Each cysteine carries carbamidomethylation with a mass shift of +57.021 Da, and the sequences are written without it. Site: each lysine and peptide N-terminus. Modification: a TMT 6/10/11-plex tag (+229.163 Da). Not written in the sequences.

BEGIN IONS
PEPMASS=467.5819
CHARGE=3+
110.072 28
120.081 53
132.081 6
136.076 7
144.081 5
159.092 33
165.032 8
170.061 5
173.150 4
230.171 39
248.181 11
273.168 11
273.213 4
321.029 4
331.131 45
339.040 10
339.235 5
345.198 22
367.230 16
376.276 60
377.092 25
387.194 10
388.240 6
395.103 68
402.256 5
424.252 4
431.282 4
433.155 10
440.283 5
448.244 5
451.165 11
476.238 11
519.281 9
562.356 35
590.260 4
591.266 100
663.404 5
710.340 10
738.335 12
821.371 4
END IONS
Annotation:
376.276	y1 +K
562.356	y2 +W
663.404	y3 +T
345.198	b1 +D
476.238	b2 +M
591.266	b3 +N(deam)
738.335	b4 +F
273.168	y2-NH3^2
821.371	b5-H2O
448.244	a2
710.340	a4
120.081	Imm-F
159.092	Imm-W
230.171	intact tag
Best hit: DMN(deam)FTWK
Match probability: 0.99
Alternatives: none close
Theoretical neutral mass: 1399.7212 Da
Intensity explained: 56%
Backbone bonds with an ion: 6 of 6
Measured neutral mass: 1399.724 Da

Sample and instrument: In terms of species, the sample is from Mus musculus. Conditions of this sample: strain: C57BL/6J; material: pancreatic islets.